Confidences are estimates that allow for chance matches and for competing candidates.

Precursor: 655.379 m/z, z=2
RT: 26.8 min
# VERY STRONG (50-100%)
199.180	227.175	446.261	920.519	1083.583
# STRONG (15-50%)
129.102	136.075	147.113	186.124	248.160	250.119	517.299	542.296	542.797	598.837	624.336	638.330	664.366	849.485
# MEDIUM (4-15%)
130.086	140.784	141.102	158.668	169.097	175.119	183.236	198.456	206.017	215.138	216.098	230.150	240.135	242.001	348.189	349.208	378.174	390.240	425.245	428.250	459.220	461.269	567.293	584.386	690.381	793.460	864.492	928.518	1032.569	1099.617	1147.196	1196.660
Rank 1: ILYAK[+57.0215]FAPTTK
Estimated confidence: fairly confident, 90%
PTMs: carbamidomethylation on K5
Calculated mass: 1308.7442 Da
Bond coverage: 10 of 10
Protein: Endonuclease/exonuclease/phosphatase (Fjoh_0074, A5FNW0)
Residues: 693-703
Measured neutral mass: 1308.743 Da
Order not fixed by the main ion series: none
Ions assigned: 129.102 -> y1-H2O | 130.086 -> y1-NH3 | 136.075 -> imm(Y) | 141.102 -> int(AP-CO) | 147.113 -> y1 | 169.097 -> int(AP) | 199.180 -> a2 | 227.175 -> b2 | 230.150 -> y2-H2O | 248.160 -> y2 | 348.189 -> int(LYA) | 349.208 -> y3 | 390.240 -> b3 | 425.245 -> y7++ | 428.250 -> y4-H2O | 446.261 -> y4 | 517.299 -> y5 | 542.296 -> y9++ | 542.797 -> y9++ isotope | 567.293 -> int(YAK[+57.0215]F) | 598.837 -> y10++ | 664.366 -> y6 | 793.460 -> b6 | 849.485 -> y7 | 864.492 -> b7 | 920.519 -> y8 | 1083.583 -> y9 | 1196.660 -> y10

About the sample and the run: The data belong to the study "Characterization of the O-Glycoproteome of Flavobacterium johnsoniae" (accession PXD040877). The sample analysed here came from Flavobacterium johnsoniae UW101. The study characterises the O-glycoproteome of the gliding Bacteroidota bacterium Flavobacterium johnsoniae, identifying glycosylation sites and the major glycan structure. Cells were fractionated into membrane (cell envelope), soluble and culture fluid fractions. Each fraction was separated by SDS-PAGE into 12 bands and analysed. Sample conditions: strain: UW101; extract: SDS-PAGE gel bands, trypsin digest. The peptides result from digestion with trypsin. These spectra were measured on Orbitrap Fusion Lumos.